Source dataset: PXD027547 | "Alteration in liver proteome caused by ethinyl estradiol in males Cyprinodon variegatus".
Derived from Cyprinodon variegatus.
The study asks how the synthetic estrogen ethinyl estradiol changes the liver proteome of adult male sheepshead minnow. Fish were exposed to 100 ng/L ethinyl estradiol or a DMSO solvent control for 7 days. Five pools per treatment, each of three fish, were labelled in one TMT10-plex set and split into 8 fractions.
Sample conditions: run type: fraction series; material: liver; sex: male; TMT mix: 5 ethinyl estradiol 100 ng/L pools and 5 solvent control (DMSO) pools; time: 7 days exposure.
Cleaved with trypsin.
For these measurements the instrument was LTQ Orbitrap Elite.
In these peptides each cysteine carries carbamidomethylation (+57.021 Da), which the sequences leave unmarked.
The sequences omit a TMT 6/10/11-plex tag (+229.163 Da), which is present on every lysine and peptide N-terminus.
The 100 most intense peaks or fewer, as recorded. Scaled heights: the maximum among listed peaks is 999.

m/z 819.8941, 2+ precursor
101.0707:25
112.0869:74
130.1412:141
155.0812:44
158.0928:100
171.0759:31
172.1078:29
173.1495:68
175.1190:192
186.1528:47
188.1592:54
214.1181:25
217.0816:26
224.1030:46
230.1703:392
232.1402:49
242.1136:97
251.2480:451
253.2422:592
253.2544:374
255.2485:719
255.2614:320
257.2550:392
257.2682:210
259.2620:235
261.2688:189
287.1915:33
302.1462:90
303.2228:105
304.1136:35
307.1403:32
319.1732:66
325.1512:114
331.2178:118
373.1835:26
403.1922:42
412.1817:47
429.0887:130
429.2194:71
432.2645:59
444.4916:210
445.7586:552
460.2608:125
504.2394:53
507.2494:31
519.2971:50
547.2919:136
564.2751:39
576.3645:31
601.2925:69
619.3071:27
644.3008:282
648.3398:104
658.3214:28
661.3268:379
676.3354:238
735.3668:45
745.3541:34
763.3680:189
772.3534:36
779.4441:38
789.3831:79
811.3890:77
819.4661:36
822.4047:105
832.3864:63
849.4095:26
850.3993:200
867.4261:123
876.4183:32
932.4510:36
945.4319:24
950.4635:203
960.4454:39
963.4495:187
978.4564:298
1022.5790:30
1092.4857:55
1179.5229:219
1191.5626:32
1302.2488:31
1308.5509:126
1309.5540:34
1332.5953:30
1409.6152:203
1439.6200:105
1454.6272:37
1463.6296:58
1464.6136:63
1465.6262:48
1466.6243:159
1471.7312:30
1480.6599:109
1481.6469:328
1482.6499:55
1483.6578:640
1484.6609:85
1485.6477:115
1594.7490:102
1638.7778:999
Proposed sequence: TESESSQPGSTSGR
Confidence: 99%
PTMs: only the fixed ones
Calculated monoisotopic mass: 1637.7696 Da
Precursor mass error: +2.5 ppm
Explained intensity: 42%
Backbone bonds with an ion: 12 of 13
Stretches of unproven order: S10-T11
Matched peaks: 101.0707 = immonium Q; 112.0869 = immonium R-NH3; 130.1412 = reporter ion; 158.0928 = y(1)-NH3; 175.1190 = y(1); 224.1030 = internal PGS-H2O; 230.1703 = intact tag; 232.1402 = y(2); 242.1136 = internal PGS; 302.1462 = y(3)-NH3; 303.2228 = a(1); 304.1136 = internal SES; 319.1732 = y(3); 331.2178 = b(1); 403.1922 = y(4)-NH3; 432.2645 = a(2); 460.2608 = b(2); 507.2494 = y(5); 519.2971 = a(3); 547.2919 = b(3); 564.2751 = y(6); 644.3008 = y(7)-NH3; 648.3398 = a(4); 658.3214 = b(4)-H2O; 661.3268 = y(7); 676.3354 = b(4); 745.3541 = b(5)-H2O; 763.3680 = b(5); 772.3534 = y(8)-NH3; 789.3831 = y(8); 822.4047 = a(6); 832.3864 = b(6)-H2O; 850.3993 = b(6); 876.4183 = y(9); 945.4319 = y(10)-H2O; 950.4635 = a(7); 960.4454 = b(7)-H2O; 963.4495 = y(10); 978.4564 = b(7); 1092.4857 = y(11); 1179.5229 = y(12); 1638.7778 = p